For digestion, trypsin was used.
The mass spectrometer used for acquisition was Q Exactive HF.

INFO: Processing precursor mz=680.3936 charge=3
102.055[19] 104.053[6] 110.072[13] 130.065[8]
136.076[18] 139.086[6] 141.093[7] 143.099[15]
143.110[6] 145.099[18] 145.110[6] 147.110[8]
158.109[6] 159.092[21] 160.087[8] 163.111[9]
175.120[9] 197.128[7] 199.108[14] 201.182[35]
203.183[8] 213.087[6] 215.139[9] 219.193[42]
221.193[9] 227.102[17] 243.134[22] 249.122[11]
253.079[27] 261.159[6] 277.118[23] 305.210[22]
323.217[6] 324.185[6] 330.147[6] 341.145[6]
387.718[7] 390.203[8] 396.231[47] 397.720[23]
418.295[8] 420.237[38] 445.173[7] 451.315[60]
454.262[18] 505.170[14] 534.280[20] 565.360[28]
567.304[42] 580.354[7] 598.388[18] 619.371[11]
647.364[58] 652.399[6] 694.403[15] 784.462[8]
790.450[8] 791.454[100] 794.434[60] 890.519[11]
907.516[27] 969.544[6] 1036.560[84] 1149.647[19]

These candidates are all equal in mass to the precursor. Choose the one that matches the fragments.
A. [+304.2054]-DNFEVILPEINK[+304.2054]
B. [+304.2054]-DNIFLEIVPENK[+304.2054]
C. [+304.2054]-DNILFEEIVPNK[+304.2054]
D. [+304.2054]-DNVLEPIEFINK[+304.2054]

B

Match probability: 0.99
Explained peaks: immonium E at 102.055 | internal VP at 197.128 | internal PE-CO at 199.108 | internal LE-CO at 215.139 | internal PE at 227.102 | internal LE at 243.134 | internal IF at 261.159 | whole tag at 305.210 | internal PEN at 341.145 | y4-NH3++ at 387.718 | internal FLE at 390.203 | y4++ at 396.231 | b1 at 420.237 | y1 at 451.315 | b2 at 534.280 | y2 at 565.360 | a3 at 619.371 | b3 at 647.364 | y3 at 694.403 | y4 at 791.454 | b4 at 794.434 | y5 at 890.519 | b5 at 907.516 | b6 at 1036.560 | b7 at 1149.647